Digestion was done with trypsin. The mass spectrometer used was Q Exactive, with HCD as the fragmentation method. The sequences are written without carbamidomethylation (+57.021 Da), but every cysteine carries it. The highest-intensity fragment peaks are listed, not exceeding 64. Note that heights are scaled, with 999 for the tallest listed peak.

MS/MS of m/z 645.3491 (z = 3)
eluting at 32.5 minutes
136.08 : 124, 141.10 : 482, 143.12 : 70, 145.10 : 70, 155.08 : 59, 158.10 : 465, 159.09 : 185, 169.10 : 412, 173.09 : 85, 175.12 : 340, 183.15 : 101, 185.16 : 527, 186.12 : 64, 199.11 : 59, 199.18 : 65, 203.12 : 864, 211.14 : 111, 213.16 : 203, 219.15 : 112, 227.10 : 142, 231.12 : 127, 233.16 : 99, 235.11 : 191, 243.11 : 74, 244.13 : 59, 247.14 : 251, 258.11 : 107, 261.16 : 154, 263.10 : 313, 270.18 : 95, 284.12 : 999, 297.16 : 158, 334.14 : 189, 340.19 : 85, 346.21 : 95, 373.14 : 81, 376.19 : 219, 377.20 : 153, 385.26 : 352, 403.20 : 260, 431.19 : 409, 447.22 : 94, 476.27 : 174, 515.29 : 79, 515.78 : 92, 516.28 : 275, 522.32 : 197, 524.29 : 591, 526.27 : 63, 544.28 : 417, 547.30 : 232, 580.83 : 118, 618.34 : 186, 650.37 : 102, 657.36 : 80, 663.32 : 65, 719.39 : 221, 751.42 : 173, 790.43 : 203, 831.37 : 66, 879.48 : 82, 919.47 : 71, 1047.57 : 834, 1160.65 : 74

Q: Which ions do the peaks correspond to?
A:
175.12  y1 +R
385.26  y3 +PI
522.32  y4 +H
650.37  y5 +Q
751.42  y6 +T
879.48  y7 +Q
1047.57  y9 +PA
524.29  y9++
1160.65  y10 +I
580.83  y10++
231.12  b2 +MV
515.29  y9-H2O++
515.78  y9-NH3++
203.12  a2
284.12  internal PAD
297.16  internal PAQ
334.14  internal ADF
376.19  internal DFL
431.19  internal PADF
447.22  internal ADFL
476.27  internal QHPI
526.27  internal PAQTQ
544.28  internal PADFL
657.36  internal PADFLI
663.32  internal PAQTQH

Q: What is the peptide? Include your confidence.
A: MVPADFLIPAQTQHPIR
Estimated confidence: 0.99
Other possibilities: nothing close